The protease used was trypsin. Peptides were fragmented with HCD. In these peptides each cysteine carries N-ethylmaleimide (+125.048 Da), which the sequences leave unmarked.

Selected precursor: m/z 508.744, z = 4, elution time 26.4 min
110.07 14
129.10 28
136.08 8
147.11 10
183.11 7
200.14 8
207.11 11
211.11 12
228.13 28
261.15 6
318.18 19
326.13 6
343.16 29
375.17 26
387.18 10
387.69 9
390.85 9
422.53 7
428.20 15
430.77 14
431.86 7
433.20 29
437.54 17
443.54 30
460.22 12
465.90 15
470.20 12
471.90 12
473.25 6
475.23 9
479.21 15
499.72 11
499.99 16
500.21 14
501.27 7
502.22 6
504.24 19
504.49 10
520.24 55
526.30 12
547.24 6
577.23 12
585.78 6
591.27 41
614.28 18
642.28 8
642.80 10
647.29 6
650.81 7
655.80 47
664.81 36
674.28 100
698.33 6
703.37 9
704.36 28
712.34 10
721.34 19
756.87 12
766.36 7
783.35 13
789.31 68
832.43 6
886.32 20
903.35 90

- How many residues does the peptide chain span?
  Peptide length = 19 residues.

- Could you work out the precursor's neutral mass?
  Evaluating 4 × (m/z − 1.00728) gives 2030.947 Da.

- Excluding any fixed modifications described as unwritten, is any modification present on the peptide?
  Yes: deamidation on N16.

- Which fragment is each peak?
  - 520.24: y5
- 655.80: b12-H2O(2+)
- 591.27: y6
- 664.81: b12(2+)
- 443.54: b12(3+)
- 433.20: y4
- 704.36: y7
- 129.10: y1-H2O
- 318.18: y3
- 504.24: precursor-H2O(4+)
- 721.34: b13(2+)
- 614.28: b11(2+)
- 110.07: Imm-H
- 756.87: b14(2+)
- 147.11: y1
- 712.34: b13-H2O(2+)
- 504.49: precursor-NH3(4+)
- 390.85: b10(3+)
- 136.08: Imm-Y
- 766.36: y14(2+)
- 501.27: b5
- 585.78: b10(2+)
- 261.15: y2
- 502.22: y5-H2O

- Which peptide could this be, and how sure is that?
  KGDTVTMHYHGTLASN[+0.9840]GNK
Confidence: confident

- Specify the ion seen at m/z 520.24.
  That's y5 at m/z 520.24, in other words the last 5 residues (SNGNK), charge 1+.